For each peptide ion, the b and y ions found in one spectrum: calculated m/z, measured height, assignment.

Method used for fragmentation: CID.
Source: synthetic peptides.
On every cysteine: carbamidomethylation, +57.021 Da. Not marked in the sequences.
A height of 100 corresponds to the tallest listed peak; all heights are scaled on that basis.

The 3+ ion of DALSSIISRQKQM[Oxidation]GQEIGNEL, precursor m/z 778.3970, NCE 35
261.145 2 y2
300.155 3 b3
375.187 1 y3
387.187 1 b4
432.209 9 y4
472.264 1 b9(2+)
474.219 1 b5
536.293 3 b10(2+)
545.293 8 y5
587.304 2 b6
600.341 4 b11(2+)
631.806 1 y11(2+)
664.370 10 b12(2+)
674.336 10 y6
695.835 7 y12(2+)
700.388 4 b7
737.888 11 b13(2+)
766.398 13 b14(2+)
787.420 2 b8
802.394 2 y7
817.402 6 y14(2+)
830.428 17 b15(2+)
859.416 3 y8
873.944 11 y15(2+)
894.949 31 b16(2+)
930.486 2 y16(2+)
943.521 8 b9
951.491 100 b17(2+)
974.002 5 y17(2+)
980.002 6 b18(2+)
1006.451 2 y9
1017.518 20 y18(2+)
1037.023 35 b19(2+)
1071.579 4 b10
1074.060 3 y19(2+)
1101.545 44 b20(2+)
1134.510 1 y10
1199.674 1 b11
1262.604 1 y11
1327.733 1 b12

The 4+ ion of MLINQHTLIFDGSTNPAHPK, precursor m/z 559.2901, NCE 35
183.776 1 y5(3+)
191.116 1 y3(2+)
221.791 1 y6(3+)
226.634 1 y4(2+)
244.166 2 y2
245.132 6 b2
275.161 2 y5(2+)
303.491 1 y9(3+)
332.182 1 y6(2+)
358.216 1 b3
369.192 1 b6(2+)
381.224 1 y3
382.706 2 y7(2+)
390.856 1 y11(3+)
419.716 1 b7(2+)
426.222 1 y8(2+)
428.551 1 y12(3+)
452.262 1 y4
454.733 3 y9(2+)
466.245 1 y13(3+)
472.259 1 b4
476.258 2 b8(2+)
499.928 1 y14(3+)
532.800 3 b9(2+)
545.614 1 y15(3+)
549.314 15 y5
585.781 3 y11(2+)
588.301 1 y16(3+)
600.317 1 b5
606.334 1 b10(2+)
642.323 3 y12(2+)
663.357 5 y6
664.332 100 b18(3+)
692.358 2 b12(2+)
696.683 4 b19(3+)
698.865 2 y13(2+)
735.874 3 b13(2+)
737.376 1 b6
749.388 1 y14(2+)
764.405 1 y7
786.398 1 b14(2+)
817.918 1 y15(2+)
838.424 1 b7
843.419 1 b15(2+)
851.437 1 y8
881.947 1 y16(2+)
891.946 1 b16(2+)
908.458 1 y9
927.464 1 b17(2+)
938.969 1 y17(2+)
951.508 1 b8
1023.485 1 y10
1064.592 1 b9
1170.554 1 y11
1211.661 1 b10
1283.638 1 y12
1326.688 1 b11
1470.741 1 b13

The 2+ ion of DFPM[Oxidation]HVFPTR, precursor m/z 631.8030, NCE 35
263.103 1 b2
276.167 1 y2
310.182 1 y5(2+)
360.155 1 b3
372.163 1 b6(2+)
373.219 12 y3
378.711 3 y6(2+)
452.229 2 y7(2+)
494.223 1 b8(2+)
500.755 100 y8(2+)
507.191 1 b4
520.288 18 y4
544.747 1 b9(2+)
574.289 38 y9(2+)
619.356 6 y5
644.250 2 b5
743.318 11 b6
756.415 9 y6
890.387 8 b7
903.451 2 y7
987.439 1 b8
1000.503 6 y8
1088.487 1 b9

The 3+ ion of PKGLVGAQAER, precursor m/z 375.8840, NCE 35
113.581 1 b2(2+)
142.092 1 b3(2+)
152.584 1 y2(2+)
175.119 70 y1
188.103 5 y3(2+)
198.634 1 b4(2+)
226.155 8 b2
248.168 17 b5(2+)
252.132 29 y4(2+)
276.679 2 b6(2+)
283.176 2 b3
287.651 20 y5(2+)
304.162 32 y2
312.197 31 b7(2+)
316.162 21 y6(2+)
365.696 12 y7(2+)
375.199 1 y3
376.227 1 b8(2+)
396.261 6 b4
411.745 11 b9(2+)
422.238 2 y8(2+)
450.749 5 y9(2+)
476.267 10 b10(2+)
495.329 43 b5
503.257 100 y4
514.796 12 y10(2+)
552.350 17 b6
574.294 6 y5
623.388 28 b7
631.316 19 y6
730.384 1 y7
751.446 2 b8
843.468 1 y8

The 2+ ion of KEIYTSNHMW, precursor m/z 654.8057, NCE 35
205.097 6 y1
258.145 6 b2
318.174 1 b5(2+)
336.138 17 y2
371.229 10 b3
388.163 1 y6(2+)
418.711 1 b7(2+)
469.695 1 y7(2+)
473.197 26 y3
487.241 100 b8(2+)
526.237 1 y8(2+)
534.292 11 b4
552.761 73 b9(2+)
587.240 4 y4
590.758 1 y9(2+)
635.340 6 b5
674.271 10 y5
722.372 3 b6
775.319 22 y6
836.415 12 b7
938.383 28 y7
973.474 43 b8
1051.467 24 y8
1104.514 6 b9
1180.509 24 y9

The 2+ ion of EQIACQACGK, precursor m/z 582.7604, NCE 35
204.134 17 y2
258.108 6 b2
282.134 1 y5(2+)
362.149 62 y6(2+)
364.165 25 y3
371.193 4 b3
397.668 7 y7(2+)
435.202 33 y4
442.230 4 b4
454.210 22 y8(2+)
518.239 3 y9(2+)
563.261 36 y5
602.260 2 b5
723.291 100 y6
730.319 3 b6
794.328 69 y7
801.356 4 b7
907.412 22 y8
961.387 8 b8
1018.408 1 b9
1035.471 1 y9

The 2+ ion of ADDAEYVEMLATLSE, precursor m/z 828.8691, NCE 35
235.092 2 y2
302.098 1 b3
348.177 3 y3
373.135 3 b4
449.224 11 y4
502.178 13 b5
520.261 17 y5
633.345 17 y6
665.241 18 b6
764.310 100 b7
764.386 100 y7
893.352 97 b8
893.428 97 y8
992.497 21 y9
1024.393 23 b9
1137.477 31 b10
1155.560 19 y10
1208.514 23 b11
1284.603 2 y11
1309.562 7 b12
1355.640 1 y12
1422.646 9 b13
1470.667 1 y13
1509.678 5 b14

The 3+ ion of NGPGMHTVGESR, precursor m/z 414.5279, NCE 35
172.072 12 b2
175.119 2 y1
196.100 1 y3(2+)
224.611 11 y4(2+)
262.151 9 y2
269.124 2 b3
274.145 2 y5(2+)
297.626 1 b6(2+)
324.669 4 y6(2+)
326.146 2 b4
348.150 1 b7(2+)
391.194 4 y3
393.199 13 y7(2+)
397.684 9 b8(2+)
426.195 2 b9(2+)
448.215 44 y4
458.719 21 y8(2+)
487.230 22 y9(2+)
490.716 3 b10(2+)
534.232 1 b11(2+)
535.756 100 y10(2+)
547.283 6 y5
564.267 23 y11(2+)
594.245 1 b6
648.331 1 y6
695.293 1 b7

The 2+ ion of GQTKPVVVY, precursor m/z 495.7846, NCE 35
182.081 49 y1
186.087 4 b2
208.119 1 b4(2+)
256.645 1 b5(2+)
281.150 32 y2
287.135 2 b3
306.179 1 b6(2+)
352.721 1 y6(2+)
355.713 2 b7(2+)
380.218 3 y3
403.245 1 y7(2+)
405.248 62 b8(2+)
415.230 2 b4
467.274 4 y8(2+)
512.283 1 b5
576.339 5 y5
611.351 4 b6
704.434 5 y6
710.420 49 b7
805.482 12 y7
809.488 100 b8
933.540 1 y8

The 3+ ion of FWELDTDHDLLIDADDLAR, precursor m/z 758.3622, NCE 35
237.637 1 y4(2+)
246.156 1 y2
295.151 1 y5(2+)
334.155 11 b2
359.240 4 y3
388.183 1 y7(2+)
444.725 14 y8(2+)
463.198 6 b3
474.267 9 y4
501.267 4 y9(2+)
522.725 1 b8(2+)
557.809 1 y10(2+)
576.282 4 b4
580.238 4 b9(2+)
589.294 32 y5
636.780 21 b10(2+)
660.331 32 y6
691.309 4 b5
693.322 37 b11(2+)
741.365 17 y13(2+)
749.864 12 b12(2+)
775.358 100 y7
791.889 5 y14(2+)
807.378 29 b13(2+)
842.896 8 b14(2+)
849.402 12 y15(2+)
888.442 45 y8
900.410 6 b15(2+)
905.945 21 y16(2+)
907.383 5 b7
957.923 4 b16(2+)
1001.526 10 y9
1044.442 2 b8
1063.505 5 y18(2+)
1114.610 1 y10
1159.469 2 b9
1229.637 1 y11
1272.553 14 b10
1366.696 1 y12
1385.637 24 b11
1481.723 1 y13
1498.721 1 b12
1582.771 1 y14

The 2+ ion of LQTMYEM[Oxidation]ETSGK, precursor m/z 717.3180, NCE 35
204.134 1 y2
242.150 16 b2
291.166 5 y3
343.198 8 b3
392.214 4 y4
399.171 1 y7(2+)
474.238 3 b4
480.703 1 y8(2+)
521.257 5 y5
546.223 1 y9(2+)
596.747 10 y10(2+)
637.301 6 b5
660.776 4 y11(2+)
668.292 9 y6
766.344 3 b6
797.335 19 y7
913.379 3 b7
960.398 36 y8
1042.422 3 b8
1091.438 27 y9
1143.470 6 b9
1192.486 100 y10
1230.502 3 b10
1287.523 1 b11
1320.545 1 y11